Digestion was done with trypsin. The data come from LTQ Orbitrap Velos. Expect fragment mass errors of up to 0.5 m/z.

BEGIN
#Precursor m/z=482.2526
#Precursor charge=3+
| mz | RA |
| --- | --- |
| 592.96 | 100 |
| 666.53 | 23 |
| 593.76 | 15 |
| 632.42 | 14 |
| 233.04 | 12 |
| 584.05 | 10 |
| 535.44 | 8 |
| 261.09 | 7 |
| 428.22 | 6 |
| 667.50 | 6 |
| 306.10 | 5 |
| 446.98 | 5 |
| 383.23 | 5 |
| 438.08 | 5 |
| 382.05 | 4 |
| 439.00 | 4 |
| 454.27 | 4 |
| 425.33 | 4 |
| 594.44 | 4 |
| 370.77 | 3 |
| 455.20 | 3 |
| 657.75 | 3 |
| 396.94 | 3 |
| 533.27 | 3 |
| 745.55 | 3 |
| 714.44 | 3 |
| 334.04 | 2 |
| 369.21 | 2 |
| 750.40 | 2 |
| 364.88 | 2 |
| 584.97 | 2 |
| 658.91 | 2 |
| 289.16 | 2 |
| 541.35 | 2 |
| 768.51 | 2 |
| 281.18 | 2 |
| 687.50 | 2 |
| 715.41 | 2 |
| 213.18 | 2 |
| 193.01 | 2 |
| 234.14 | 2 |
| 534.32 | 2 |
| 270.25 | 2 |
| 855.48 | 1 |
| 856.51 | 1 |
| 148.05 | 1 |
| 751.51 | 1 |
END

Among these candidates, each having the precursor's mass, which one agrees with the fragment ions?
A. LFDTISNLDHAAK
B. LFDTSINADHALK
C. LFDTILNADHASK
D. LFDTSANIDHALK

LFDTISNLDHAAK, labeled A.

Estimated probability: 99%
What each peak is:
- y(11)²⁺, 592.96
- y(12)²⁺, 666.53
- a(2), 233.04
- y(11)-H2O²⁺, 584.05
- y(10)²⁺, 535.44
- b(2), 261.09
- y(8)²⁺, 428.22
- y(7)-H2O, 750.40
- y(3), 289.16
- y(5), 541.35
- y(8), 855.48
- y(7)-H2O+i, 751.51